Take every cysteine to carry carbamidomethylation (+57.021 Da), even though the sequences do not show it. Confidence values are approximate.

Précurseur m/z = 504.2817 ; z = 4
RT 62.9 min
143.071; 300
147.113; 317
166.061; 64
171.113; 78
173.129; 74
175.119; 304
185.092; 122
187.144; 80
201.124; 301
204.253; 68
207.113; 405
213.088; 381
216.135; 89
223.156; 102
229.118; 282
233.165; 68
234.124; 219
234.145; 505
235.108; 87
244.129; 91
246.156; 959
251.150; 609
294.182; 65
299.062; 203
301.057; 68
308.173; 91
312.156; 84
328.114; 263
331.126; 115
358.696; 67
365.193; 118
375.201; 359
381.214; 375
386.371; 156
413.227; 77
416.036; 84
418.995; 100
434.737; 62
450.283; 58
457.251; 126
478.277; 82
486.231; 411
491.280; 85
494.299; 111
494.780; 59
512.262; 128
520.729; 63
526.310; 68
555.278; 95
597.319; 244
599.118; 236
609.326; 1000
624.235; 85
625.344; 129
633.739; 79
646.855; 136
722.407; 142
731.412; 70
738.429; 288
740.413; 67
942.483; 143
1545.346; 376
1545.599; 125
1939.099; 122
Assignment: LHGGIFIKDPDVIDIFSK [high]
Theoretical neutral mass: 2013.0935 Da
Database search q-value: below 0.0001
Protein: Glycosyltransferase (FUT82_16500, A0A0B7GV18)
What each peak is: 147.11 = y1; 216.14 = y2-H2O; 223.16 = a2; 234.15 = y2; 251.15 = b2; 308.17 = b3; 312.16 = internal-PDV; 328.11 = internal-DPD; 365.19 = b4; 375.20 = internal-GGIF; 381.21 = y3; 450.28 = a5; 478.28 = b5; 491.28 = b9^2+; 494.30 = y4; 597.32 = b11^2+; 609.33 = y5; 625.34 = b6; 646.86 = b12^2+; 722.41 = y6; 738.43 = b7

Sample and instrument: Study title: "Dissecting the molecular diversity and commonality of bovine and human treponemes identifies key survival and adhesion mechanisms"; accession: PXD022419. Sample details: organism: Treponema phagedenis; material: cell pellet. Proteolysis: trypsin. Acquired on Q Exactive.